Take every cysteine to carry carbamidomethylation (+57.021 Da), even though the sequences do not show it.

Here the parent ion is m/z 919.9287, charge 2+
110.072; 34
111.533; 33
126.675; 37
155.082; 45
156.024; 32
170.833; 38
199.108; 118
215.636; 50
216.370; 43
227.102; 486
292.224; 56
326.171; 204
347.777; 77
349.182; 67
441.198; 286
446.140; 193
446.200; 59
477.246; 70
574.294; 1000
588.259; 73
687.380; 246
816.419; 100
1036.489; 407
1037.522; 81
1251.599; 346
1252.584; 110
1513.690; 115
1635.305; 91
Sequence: PEVDFSQGYELPGASSR (99%)
Mods: none; Calculated monoisotopic mass: 1837.8483 Da; Precursor mass error: -2.9 ppm; Explained intensity: 70%; From protein: Transcription factor Sp6 (SP6, Q3SY56); Position in protein: 59-75; Species: Homo sapiens; Precursor neutral mass: 1837.843 Da
Assigned peaks: 349.182 (y3), 477.246 (y5), 574.294 (y6), 687.380 (y7), 816.419 (y8), 1251.599 (y12), 1513.690 (y14), 227.102 (b2), 326.171 (b3), 441.198 (b4), 588.259 (b5), 199.108 (a2), 155.082 (int PG)

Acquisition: The analysed material came from Homo sapiens. Tandem mass spectra were obtained by HCD.